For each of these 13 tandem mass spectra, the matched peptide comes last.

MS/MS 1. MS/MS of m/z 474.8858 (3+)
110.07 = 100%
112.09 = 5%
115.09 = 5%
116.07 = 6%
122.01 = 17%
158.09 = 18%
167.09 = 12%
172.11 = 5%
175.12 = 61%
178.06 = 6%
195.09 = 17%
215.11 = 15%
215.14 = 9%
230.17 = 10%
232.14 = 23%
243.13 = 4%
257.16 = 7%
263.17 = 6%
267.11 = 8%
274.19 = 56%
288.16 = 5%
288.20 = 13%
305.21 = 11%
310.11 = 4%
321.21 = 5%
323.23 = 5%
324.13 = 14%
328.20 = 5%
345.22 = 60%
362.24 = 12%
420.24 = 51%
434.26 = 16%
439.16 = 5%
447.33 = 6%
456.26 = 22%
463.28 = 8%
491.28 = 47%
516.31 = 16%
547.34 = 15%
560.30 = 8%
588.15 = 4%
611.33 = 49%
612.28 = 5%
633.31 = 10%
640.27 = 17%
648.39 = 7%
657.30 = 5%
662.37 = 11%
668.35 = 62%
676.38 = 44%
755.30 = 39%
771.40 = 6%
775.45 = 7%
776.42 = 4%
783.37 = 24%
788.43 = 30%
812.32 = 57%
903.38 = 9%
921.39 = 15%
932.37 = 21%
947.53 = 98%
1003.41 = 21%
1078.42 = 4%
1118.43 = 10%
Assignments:
  110.07 imm H
  112.09 imm R-NH3
  158.09 y1-NH3
  167.09 internal-GH-CO
  175.12 y1
  195.09 internal-GH
  215.11 y2-NH3
  215.14 internal-EI-CO
  232.14 y2
  243.13 internal-EI
  267.11 internal-HE
  305.21 tag ion
  310.11 internal-DGH
  324.13 internal-GHE
  328.20 y3-NH3
  345.22 y3
  420.24 b1
  439.16 internal-DGHE
  456.26 y4-H2O
  463.28 a2
  491.28 b2
  611.33 y5
  612.28 a3
  640.27 b3
  668.35 y6
  755.30 b4
  783.37 y7
  812.32 b5
  932.37 y8
  1003.41 y9
  1078.42 b7
Interpretation: [+304.2071]-DAC[+45.9877]DGHEIGR, 90%
Protein match: MKIAA0225 protein (Nup205, Q6ZQG1)
Neutral mass: 1421.636 Da

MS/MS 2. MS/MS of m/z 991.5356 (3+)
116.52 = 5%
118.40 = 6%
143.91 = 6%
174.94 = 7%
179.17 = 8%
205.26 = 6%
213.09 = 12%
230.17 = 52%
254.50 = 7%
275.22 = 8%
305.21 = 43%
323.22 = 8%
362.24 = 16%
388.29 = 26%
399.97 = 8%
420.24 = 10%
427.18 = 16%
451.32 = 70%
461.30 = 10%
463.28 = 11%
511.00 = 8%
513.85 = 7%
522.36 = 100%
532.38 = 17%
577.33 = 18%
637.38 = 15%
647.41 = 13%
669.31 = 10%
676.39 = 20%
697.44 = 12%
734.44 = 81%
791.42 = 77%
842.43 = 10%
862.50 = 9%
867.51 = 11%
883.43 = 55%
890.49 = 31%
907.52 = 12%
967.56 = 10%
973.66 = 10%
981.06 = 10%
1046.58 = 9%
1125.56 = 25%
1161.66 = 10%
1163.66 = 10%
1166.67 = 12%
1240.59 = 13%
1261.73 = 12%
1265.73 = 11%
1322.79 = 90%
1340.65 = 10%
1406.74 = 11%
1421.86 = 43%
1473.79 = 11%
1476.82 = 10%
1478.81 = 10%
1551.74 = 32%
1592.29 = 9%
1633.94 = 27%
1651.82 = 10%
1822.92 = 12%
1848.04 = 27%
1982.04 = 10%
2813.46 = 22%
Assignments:
  213.09 internal-PD
  305.21 tag ion
  362.24 b1
  427.18 internal-PDVD
  451.32 y1
  463.28 b2
  522.36 y2
  532.38 internal-VK[+304.2071]
  577.33 b3
  637.38 y3
  647.41 internal-DVK[+304.2071]
  669.31 internal-PDVDLE
  676.39 b4
  734.44 y4
  791.42 b5
  862.50 a6
  883.43 y5
  890.49 b6
  981.06 b13++
  1125.56 y7
  1240.59 y8
  1322.79 b7
  1421.86 b8
  1551.74 y11
  1633.94 b10
  1848.04 b12
Interpretation: [+304.2071]-GTNVDVK[+304.2071]VPDVDLEC[+45.9877]PDAK[+304.2071], 90%
Protein match: AHNAK nucleoprotein (Ahnak, E9Q616)
Neutral mass: 2971.585 Da

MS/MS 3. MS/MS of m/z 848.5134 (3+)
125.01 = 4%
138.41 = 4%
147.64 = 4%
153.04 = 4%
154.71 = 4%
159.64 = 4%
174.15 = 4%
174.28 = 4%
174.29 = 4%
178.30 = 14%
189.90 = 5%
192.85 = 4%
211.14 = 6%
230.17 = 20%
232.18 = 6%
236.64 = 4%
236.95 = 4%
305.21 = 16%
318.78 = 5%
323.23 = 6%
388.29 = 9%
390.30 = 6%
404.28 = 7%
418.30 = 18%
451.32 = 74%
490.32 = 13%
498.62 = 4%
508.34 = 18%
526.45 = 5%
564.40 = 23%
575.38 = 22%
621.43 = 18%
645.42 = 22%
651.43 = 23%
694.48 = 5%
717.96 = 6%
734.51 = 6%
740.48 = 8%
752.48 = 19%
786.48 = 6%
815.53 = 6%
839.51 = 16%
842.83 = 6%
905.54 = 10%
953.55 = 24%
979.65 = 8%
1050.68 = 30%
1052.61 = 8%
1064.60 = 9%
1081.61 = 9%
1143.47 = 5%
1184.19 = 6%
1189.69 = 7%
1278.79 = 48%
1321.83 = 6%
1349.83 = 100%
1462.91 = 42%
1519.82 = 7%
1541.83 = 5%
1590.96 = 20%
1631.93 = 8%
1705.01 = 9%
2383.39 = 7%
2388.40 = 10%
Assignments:
  305.21 tag ion
  390.30 a1
  418.30 b1
  451.32 y1
  490.32 b3++
  564.40 y2
  575.38 b5++
  651.43 y3
  752.48 y4
  839.51 y5
  842.83 p-NH3+++
  953.55 y6
  1050.68 b4
  1064.60 y7-NH3
  1081.61 y7
  1278.79 b6
  1321.83 a7
  1349.83 b7
  1462.91 b8
  1590.96 b9
  1705.01 b10
Interpretation: (+304.21)-LK(+304.21)EAVEAIQNSTSIK(+304.21), 99%
Intensity explained: 63%
Protein match: Cullin-4B (Cul4b, A2A432)
Neutral mass: 2542.518 Da
Order taken from the database: K2-E3

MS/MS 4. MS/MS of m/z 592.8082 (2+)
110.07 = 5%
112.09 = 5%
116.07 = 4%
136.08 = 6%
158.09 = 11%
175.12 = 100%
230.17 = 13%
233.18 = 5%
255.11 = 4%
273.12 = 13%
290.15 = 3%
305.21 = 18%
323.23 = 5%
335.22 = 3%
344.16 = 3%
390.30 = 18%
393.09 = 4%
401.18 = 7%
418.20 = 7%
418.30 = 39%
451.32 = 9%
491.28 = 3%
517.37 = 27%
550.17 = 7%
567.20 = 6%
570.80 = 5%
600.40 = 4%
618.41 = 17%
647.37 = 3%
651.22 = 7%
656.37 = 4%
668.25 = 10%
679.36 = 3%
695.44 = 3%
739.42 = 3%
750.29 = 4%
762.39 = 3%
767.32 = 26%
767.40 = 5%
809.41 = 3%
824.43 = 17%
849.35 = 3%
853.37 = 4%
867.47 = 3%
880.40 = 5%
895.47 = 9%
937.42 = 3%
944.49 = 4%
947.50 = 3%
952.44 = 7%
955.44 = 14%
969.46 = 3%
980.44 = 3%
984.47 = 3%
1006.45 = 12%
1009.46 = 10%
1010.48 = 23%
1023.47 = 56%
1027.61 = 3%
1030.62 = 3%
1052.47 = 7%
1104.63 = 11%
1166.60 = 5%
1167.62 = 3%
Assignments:
  112.09 imm R-NH3
  158.09 y1-NH3
  175.12 y1
  273.12 y2-NH3
  290.15 y2
  305.21 tag ion
  344.16 y3-NH3
  390.30 a1
  393.09 internal-C[+45.9877]GAD
  401.18 y4-NH3
  418.20 y4
  418.30 b1
  517.37 b2
  550.17 y5-NH3
  567.20 y5
  600.40 b3-H2O
  618.41 b3
  651.22 y6-NH3
  668.25 y6
  750.29 y7-NH3
  767.32 y7
  824.43 b5
  867.47 a6
  895.47 b6
Interpretation: [+304.2071]-IVTC[+45.9877]GADR, 90%
Neutral mass: 1183.602 Da

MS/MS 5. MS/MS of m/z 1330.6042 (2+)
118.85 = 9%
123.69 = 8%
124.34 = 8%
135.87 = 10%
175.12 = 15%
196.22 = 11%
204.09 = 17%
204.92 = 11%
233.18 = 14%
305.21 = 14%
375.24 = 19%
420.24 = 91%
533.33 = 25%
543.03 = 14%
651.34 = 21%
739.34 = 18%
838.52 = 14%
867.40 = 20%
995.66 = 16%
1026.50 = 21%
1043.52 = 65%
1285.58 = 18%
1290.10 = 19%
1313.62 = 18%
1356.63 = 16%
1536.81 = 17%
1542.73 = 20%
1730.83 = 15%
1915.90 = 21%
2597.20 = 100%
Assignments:
  175.12 y1
  305.21 tag ion
  375.24 y3
  420.24 b1
  533.33 b2
  651.34 y5
  739.34 b4
  867.40 b5
  1026.50 y8-NH3
  1043.52 y8
Interpretation: [+304.2071]-DLC[+45.9877]GQSTTQAM[+15.9949]DQYTFELSR, 90%
Protein match: Vitamin D-binding protein (Gc, P21614)
Neutral mass: 2659.194 Da

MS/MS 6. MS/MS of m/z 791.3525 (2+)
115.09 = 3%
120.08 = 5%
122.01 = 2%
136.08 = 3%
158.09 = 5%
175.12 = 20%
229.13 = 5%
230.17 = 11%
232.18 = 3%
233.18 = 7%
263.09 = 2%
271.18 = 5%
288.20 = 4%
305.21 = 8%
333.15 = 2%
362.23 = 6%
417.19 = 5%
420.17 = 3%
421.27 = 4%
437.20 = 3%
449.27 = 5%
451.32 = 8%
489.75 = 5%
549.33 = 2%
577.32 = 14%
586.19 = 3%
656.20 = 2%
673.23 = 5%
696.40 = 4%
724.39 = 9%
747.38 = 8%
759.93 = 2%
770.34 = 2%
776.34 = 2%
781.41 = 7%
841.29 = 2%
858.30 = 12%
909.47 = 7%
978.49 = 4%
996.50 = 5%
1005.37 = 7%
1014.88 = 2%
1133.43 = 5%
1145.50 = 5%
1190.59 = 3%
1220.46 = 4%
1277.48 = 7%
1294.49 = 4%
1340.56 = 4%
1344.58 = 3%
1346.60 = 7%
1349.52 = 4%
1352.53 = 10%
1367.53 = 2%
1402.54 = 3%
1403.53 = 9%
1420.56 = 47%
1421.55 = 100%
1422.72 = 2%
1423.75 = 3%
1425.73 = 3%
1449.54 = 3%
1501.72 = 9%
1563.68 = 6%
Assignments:
  120.08 imm F
  158.09 y1-NH3
  175.12 y1
  271.18 y2-NH3
  288.20 y2
  305.21 tag ion
  333.15 internal-QFG
  362.23 b1
  420.17 y3-NH3
  421.27 a2
  437.20 y3
  449.27 b2
  549.33 a3
  577.32 b3
  586.19 y4
  656.20 y5-NH3
  673.23 y5
  696.40 a4
  724.39 b4
  781.41 b5
  841.29 y7-NH3
  858.30 y7
  909.47 b6
  978.49 b7-H2O
  996.50 b7
  1005.37 y8
  1133.43 y9
  1145.50 b8
  1220.46 y10
  1294.49 b9
Interpretation: [+304.2071]-GSQFGQSC[+45.9877]C[+45.9877]LR, 90%
Protein match: Bifunctional glutamate/proline--tRNA ligase (Eprs1, Q8CGC7)
Neutral mass: 1580.690 Da

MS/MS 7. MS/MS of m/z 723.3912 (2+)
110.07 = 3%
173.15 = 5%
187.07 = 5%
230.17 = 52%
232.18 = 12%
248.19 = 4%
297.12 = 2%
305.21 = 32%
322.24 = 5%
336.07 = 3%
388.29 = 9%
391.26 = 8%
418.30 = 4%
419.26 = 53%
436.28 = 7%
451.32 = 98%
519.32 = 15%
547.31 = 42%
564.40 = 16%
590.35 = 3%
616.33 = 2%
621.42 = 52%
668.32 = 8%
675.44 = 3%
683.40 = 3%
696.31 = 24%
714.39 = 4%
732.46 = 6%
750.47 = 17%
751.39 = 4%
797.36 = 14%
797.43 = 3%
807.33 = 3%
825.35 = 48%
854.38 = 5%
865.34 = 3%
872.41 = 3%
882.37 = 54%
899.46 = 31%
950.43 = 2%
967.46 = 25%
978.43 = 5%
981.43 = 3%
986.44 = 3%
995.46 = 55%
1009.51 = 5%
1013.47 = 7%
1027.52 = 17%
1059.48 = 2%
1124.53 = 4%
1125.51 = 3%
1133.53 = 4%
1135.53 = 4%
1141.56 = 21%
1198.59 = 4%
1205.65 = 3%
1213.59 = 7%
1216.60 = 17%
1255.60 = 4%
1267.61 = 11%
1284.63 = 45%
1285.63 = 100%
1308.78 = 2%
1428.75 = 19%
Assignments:
  187.07 internal-EG
  305.21 tag ion
  336.07 internal-C[+45.9877]EG
  391.26 a1
  419.26 b1
  451.32 y1
  519.32 a2
  547.31 b2
  564.40 y2
  621.42 y3
  668.32 a3
  696.31 b3
  714.39 p-H2O++
  732.46 y4-H2O
  750.47 y4
  797.36 a4
  825.35 b4
  854.38 a5
  865.34 b5-NH3
  882.37 b5
  899.46 y5
  967.46 a6
  978.43 b6-NH3
  995.46 b6
  1009.51 y6-H2O
  1027.52 y6
Interpretation: [+304.2071]-NQC[+45.9877]EGIK[+304.2071], 90%
Protein match: Exportin-1 (Xpo1, Q6P5F9)
Neutral mass: 1444.768 Da

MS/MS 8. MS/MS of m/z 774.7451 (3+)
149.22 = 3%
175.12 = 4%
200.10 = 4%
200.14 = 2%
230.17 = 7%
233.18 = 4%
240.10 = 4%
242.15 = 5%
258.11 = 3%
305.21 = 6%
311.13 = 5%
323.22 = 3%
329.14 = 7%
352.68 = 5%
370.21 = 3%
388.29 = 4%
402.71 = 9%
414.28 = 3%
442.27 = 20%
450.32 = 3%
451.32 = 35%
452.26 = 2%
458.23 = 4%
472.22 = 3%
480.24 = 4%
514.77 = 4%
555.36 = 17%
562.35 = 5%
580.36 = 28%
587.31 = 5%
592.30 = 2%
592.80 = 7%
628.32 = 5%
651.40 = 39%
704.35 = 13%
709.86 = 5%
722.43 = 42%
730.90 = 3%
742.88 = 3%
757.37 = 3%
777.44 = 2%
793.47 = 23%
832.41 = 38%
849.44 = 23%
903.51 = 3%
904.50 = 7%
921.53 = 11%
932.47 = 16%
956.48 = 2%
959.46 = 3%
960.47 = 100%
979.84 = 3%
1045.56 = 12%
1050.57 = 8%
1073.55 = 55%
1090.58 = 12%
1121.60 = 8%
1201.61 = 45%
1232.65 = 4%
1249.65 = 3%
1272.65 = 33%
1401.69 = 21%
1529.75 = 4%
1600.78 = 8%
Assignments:
  200.10 internal-QA
  240.10 internal-EQ-H2O
  242.15 internal-QL
  258.11 internal-EQ
  305.21 tag ion
  311.13 internal-QAE-H2O
  329.14 internal-QAE
  352.68 b3++
  370.21 internal-QQL
  414.28 a1
  442.27 b1
  451.32 y1
  452.26 y6-H2O++
  472.22 b5-NH3++
  555.36 b2
  562.35 y2-H2O
  580.36 y2
  592.30 b7-H2O++
  592.80 b7-NH3++
  628.32 b8-NH3++
  651.40 y3
  704.35 b3
  722.43 y4
  793.47 y5
  832.41 b4
  904.50 y6-NH3
  921.53 y6
  932.47 a5
  960.47 b5
  1045.56 a6
  1050.57 y7
  1073.55 b6
  1121.60 y8
  1201.61 b7
  1249.65 y9
  1272.65 b8
  1401.69 b9
  1529.75 b10
  1600.78 b11
Interpretation: [+304.2071]-HLC[+45.9877]QQLQAEQAAAEK[+304.2071], 90%
Protein match: Nuclear mitotic apparatus protein 1 (Numa1, E9Q7G0)
Neutral mass: 2321.213 Da

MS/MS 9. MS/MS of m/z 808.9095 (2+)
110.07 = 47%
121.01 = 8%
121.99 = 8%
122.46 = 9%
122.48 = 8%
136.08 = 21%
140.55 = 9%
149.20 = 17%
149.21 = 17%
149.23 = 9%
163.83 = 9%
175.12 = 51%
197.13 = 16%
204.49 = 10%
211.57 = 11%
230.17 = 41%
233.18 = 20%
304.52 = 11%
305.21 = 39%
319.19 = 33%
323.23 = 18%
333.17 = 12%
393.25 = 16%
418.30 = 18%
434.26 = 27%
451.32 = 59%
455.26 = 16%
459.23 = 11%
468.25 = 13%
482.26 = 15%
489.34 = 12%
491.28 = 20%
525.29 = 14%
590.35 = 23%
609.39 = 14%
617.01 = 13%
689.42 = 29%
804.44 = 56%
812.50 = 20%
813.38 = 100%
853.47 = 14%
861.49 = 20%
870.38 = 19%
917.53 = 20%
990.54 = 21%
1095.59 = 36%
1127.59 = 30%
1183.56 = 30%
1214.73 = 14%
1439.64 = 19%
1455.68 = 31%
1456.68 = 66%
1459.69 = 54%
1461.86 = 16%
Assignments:
  136.08 imm Y
  175.12 y1
  305.21 tag ion
  434.26 b1
  491.28 b2
  590.35 b3
  689.42 b4
  804.44 b5
  813.38 y6
  917.53 b6
  1183.56 y10
Interpretation: [+304.2071]-EGVVDIYNC[+45.9877]VR, 90%
Protein match: Receptor-type tyrosine-protein phosphatase mu (Ptprm, P28828)
Neutral mass: 1615.804 Da

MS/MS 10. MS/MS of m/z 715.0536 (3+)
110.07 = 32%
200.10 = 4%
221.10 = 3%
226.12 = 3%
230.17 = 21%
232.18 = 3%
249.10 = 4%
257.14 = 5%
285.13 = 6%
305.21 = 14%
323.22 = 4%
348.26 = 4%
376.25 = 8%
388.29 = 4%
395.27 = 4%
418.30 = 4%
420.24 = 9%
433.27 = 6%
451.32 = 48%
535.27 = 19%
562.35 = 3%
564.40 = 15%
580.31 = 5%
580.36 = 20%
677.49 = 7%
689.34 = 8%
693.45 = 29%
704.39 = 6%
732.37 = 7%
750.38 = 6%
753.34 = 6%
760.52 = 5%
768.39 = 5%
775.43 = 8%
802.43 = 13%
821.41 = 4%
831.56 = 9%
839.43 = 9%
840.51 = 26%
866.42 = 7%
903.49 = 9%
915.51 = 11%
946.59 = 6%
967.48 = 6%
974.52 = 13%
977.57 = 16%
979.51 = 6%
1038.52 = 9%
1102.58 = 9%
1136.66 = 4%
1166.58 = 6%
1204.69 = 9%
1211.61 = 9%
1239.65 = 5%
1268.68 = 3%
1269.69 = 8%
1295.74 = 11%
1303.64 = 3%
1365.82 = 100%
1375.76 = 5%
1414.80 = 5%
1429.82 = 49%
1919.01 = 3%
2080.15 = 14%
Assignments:
  110.07 imm H
  305.21 tag ion
  348.26 a1
  376.25 b1
  433.27 b2
  451.32 y1
  562.35 y2-H2O
  580.31 b3
  580.36 y2
  693.45 y3
  704.39 b5-CH4SO
  750.38 b5-H2O
  768.39 b5
  775.43 b6-CH4SO
  821.41 b6-H2O
  839.43 b6
  840.51 y4
  903.49 b7-CH4SO
  967.48 b7
  974.52 b8-CH4SO
  977.57 y5
  1038.52 b8
  1102.58 b9-CH4SO
  1166.58 b9
  1303.64 b10
  1375.76 y9
Interpretation: (+304.21)-AGM(+15.99)STAQAQHFLEK(+304.21), 99%
Intensity explained: 43%
Protein match: Glutathione S-transferase kappa 1 (Gstk1, Q9DCM2)
Neutral mass: 2142.139 Da
Order taken from the database: S4-T5

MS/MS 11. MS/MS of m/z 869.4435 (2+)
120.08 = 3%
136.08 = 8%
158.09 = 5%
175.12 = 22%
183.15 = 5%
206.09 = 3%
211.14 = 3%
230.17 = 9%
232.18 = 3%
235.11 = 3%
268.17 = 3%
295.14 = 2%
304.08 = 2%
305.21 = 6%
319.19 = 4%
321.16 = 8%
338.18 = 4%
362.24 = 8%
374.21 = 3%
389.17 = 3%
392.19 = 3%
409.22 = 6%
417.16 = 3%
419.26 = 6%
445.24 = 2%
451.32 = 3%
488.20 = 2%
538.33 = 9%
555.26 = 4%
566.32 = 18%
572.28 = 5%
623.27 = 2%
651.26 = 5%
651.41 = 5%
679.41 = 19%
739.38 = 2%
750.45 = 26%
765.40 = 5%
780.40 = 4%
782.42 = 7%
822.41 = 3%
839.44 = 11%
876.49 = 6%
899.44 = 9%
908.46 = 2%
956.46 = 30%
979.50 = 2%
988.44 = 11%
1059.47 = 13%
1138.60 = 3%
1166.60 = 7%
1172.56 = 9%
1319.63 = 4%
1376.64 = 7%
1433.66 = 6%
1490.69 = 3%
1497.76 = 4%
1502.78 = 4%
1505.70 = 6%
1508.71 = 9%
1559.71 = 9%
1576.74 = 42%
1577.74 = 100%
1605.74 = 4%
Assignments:
  120.08 imm F
  136.08 imm Y
  158.09 y1-NH3
  175.12 y1
  183.15 internal-PL-CO
  211.14 internal-PL
  235.11 internal-YA
  268.17 internal-GPL
  304.08 internal-C[+45.9877]GP
  305.21 tag ion
  321.16 y2-NH3
  338.18 y2
  362.24 b1
  374.21 internal-PLY
  392.19 y3-NH3
  409.22 y3
  417.16 internal-C[+45.9877]GPL
  419.26 b2
  445.24 internal-PLYA
  538.33 a3
  555.26 y4-NH3
  566.32 b3
  572.28 y4
  651.41 a4
  679.41 b4
  750.45 b5
  782.42 y6
  822.41 y7-NH3
  839.44 y7
  899.44 b6
  956.46 b7
  988.44 y8
  1059.47 y9
  1138.60 a9
  1166.60 b9
  1172.56 y10
  1319.63 y11
  1376.64 y12
Interpretation: [+304.2071]-GGFLAC[+45.9877]GPLYAYR, 90%
Protein match: Integrin alpha-1 (Itga1, Q3V3R4)
Neutral mass: 1736.872 Da

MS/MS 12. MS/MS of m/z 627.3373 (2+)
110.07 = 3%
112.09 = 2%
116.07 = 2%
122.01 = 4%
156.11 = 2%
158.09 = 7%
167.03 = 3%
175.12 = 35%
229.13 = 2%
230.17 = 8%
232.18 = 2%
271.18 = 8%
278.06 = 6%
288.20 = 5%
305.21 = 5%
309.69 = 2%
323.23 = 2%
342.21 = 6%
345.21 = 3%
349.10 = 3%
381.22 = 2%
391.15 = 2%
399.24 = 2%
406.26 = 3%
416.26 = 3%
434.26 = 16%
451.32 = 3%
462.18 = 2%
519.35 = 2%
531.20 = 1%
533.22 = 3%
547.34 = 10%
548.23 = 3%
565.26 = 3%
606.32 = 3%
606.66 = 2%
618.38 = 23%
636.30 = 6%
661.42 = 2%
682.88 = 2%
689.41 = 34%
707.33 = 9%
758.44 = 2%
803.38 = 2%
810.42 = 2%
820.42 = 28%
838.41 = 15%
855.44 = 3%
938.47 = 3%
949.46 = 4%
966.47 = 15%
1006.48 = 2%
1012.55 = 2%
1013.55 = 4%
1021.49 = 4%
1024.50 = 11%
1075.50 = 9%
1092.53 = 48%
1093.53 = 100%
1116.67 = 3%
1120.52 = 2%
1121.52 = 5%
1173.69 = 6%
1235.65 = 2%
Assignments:
  112.09 imm R-NH3
  158.09 y1-NH3
  175.12 y1
  271.18 y2-NH3
  278.06 internal-C[+45.9877]Q
  288.20 y2
  305.21 tag ion
  349.10 internal-AC[+45.9877]Q
  391.15 internal-C[+45.9877]QL
  399.24 y3-NH3
  406.26 a1
  416.26 y3
  434.26 b1
  462.18 internal-AC[+45.9877]QL
  519.35 a2
  547.34 b2
  548.23 y4-NH3
  565.26 y4
  618.38 b3
  636.30 y5
  661.42 a4
  689.41 b4
  707.33 y6
  803.38 y7-NH3
  810.42 a5
  820.42 y7
  838.41 b5
  938.47 a6
  966.47 b6
Interpretation: [+304.2071]-ELAAC[+45.9877]QLR, 90%
Protein match: Kinesin-1 heavy chain (Kif5b, Q61768)
Neutral mass: 1252.660 Da

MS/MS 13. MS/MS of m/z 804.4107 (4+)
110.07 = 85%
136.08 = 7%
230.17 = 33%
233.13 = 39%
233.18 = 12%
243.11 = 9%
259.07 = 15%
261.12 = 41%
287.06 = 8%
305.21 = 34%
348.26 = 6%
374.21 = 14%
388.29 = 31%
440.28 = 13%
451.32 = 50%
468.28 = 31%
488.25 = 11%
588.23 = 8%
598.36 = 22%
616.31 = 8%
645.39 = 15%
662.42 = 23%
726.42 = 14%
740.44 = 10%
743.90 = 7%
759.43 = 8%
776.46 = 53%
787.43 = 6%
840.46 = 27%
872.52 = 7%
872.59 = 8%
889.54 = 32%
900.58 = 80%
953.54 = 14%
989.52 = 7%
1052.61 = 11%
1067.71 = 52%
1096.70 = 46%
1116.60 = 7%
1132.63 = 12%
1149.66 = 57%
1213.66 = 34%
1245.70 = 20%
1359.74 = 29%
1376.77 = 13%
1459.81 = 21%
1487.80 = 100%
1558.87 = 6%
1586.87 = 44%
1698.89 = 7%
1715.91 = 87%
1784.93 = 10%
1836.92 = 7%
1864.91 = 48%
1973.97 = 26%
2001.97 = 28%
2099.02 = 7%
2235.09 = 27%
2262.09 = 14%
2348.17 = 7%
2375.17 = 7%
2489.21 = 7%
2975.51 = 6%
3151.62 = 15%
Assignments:
  110.07 imm H
  136.08 imm Y
  233.13 internal-PY-CO
  243.11 internal-NQ
  259.07 internal-C[+45.9877]H-CO
  261.12 internal-PY
  287.06 internal-C[+45.9877]H
  305.21 tag ion
  374.21 internal-PYL
  440.28 a1
  451.32 y1
  468.28 b1
  488.25 internal-PYLN
  588.23 internal-PVC[+45.9877]NQ
  598.36 y2
  616.31 internal-PYLNQ
  662.42 y3-CH4SO
  726.42 y3
  776.46 y4-CH4SO
  840.46 y4
  872.59 a2
  889.54 y5-CH4SO
  900.58 b2
  953.54 y5
  1052.61 y6-CH4SO
  1096.70 b4
  1116.60 y6
  1149.66 y7-CH4SO
  1213.66 y7
  1245.70 b5
  1359.74 b6
  1459.81 a7
  1487.80 b7
  1558.87 a8
  1586.87 b8
  1698.89 b9-NH3
  1715.91 b9
  1836.92 a10
  1864.91 b10
  1973.97 a11
  2001.97 b11
  2099.02 b12
  2262.09 b13
  2375.17 b14
  2489.21 b15
Interpretation: [+304.2071]-YK[+304.2071]PVC[+45.9877]NQVEC[+45.9877]HPYLNQM[+15.9949]K[+304.2071], 90%
Protein match: Aldo-keto reductase family 1 member C21 (Akr1c21, Q91WR5)
Neutral mass: 3213.614 Da

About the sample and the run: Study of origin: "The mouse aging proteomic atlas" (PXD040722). The sample is from Mus musculus. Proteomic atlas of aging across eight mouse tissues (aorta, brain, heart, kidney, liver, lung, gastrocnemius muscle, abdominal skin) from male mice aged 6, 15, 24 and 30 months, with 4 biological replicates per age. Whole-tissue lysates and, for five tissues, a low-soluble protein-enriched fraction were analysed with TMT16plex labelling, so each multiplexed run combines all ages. Proteins were proteolysed with trypsin. Acquired on Orbitrap Fusion Lumos.